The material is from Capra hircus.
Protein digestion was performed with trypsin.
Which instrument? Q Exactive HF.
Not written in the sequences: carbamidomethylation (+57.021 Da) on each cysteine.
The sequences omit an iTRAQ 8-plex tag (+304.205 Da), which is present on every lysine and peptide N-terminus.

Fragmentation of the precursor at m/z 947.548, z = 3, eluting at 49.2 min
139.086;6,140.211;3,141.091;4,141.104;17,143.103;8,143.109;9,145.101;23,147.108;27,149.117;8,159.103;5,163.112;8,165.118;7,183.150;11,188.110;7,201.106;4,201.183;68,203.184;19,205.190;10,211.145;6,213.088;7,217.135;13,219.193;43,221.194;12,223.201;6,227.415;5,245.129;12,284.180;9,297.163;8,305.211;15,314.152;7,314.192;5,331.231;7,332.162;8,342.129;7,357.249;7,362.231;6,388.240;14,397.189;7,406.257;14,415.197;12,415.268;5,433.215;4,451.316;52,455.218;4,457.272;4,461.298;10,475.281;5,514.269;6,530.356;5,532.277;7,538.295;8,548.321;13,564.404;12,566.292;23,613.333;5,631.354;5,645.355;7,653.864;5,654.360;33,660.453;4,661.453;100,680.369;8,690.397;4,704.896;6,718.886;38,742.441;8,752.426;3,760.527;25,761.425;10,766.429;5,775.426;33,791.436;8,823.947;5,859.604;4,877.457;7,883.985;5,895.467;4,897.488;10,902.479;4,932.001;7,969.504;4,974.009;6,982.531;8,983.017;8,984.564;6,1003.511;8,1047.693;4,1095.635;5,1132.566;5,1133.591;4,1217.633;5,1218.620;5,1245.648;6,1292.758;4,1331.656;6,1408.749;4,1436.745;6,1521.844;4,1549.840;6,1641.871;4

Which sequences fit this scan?
TCPKPDELPFSTVVPLK - confident, 99%

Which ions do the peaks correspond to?
305.211: tag ion, 331.231: y3 2+, 332.162: internal PFS, 342.129: internal PDE, 406.257: b1, 451.316: y1, 532.277: internal PFSTV, 538.295: a2, 548.321: b4 2+, 564.404: y2, 566.292: b2, 645.355: b6-H2O 2+, 654.360: b6 2+, 661.453: y3, 718.886: b7 2+, 742.441: internal PKPD, 760.527: y4, 766.429: b8-H2O 2+, 775.426: b8 2+, 823.947: b9 2+, 859.604: y5, 897.488: b10 2+, 932.001: b11-H2O 2+, 982.531: b12-H2O 2+, 983.017: b12-NH3 2+, 984.564: internal PKPDEL, 1095.635: b4, 1436.745: b7, 1521.844: a8, 1549.840: b8

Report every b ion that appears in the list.
b1, b2, b4, b6, b7, b8, b9 and b10.

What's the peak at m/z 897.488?
The ion observed at m/z 897.488 is b10 2+. It represents the first 10 residues (TCPKPDELPF), charge 2+.